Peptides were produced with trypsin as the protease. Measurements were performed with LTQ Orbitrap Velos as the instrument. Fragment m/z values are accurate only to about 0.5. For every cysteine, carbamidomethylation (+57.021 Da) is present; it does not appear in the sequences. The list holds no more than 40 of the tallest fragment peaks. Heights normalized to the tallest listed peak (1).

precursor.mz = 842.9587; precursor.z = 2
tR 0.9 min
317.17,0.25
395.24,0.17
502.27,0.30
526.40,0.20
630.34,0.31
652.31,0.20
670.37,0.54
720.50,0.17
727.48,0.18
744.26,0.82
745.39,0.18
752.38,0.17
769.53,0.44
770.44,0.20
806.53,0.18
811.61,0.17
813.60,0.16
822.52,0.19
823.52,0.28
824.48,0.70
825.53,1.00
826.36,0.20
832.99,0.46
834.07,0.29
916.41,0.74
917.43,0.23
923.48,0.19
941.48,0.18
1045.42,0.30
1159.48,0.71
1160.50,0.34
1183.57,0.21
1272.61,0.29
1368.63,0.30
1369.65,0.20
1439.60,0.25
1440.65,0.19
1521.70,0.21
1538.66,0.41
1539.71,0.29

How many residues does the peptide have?
A total of 16 residues.

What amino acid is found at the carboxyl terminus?
It is lysine (K).

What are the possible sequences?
{"VVTIINEATNQNAAVK": "99%"}

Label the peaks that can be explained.
y7 at 744.26, y9 at 916.41, y11 at 1159.48, b7 at 769.53, b15 at 1538.66, y11 iso1 at 1160.50, y6 at 630.34, b13 at 1368.63, y5 at 502.27, y10 at 1045.42, y12 at 1272.61, b15 iso1 at 1539.71, y3 at 317.17, b14 at 1439.60, y9 iso1 at 917.43, b11 at 1183.57, b15-NH3 at 1521.70, b13 iso1 at 1369.65, b7 iso1 at 770.44, b5 at 526.40, b14 iso1 at 1440.65, b9-H2O at 923.48, b9 at 941.48, y7 iso1 at 745.39, b7-NH3 at 752.38, b4-H2O at 395.24

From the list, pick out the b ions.
b5, b7, b9, b11, b13, b14 and b15.

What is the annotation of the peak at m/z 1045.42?
Ion: y10. m/z: 1045.42. Corresponds to the last 10 residues (EATNQNAAVK), charge 1+.

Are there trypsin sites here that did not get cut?
Zero missed sites.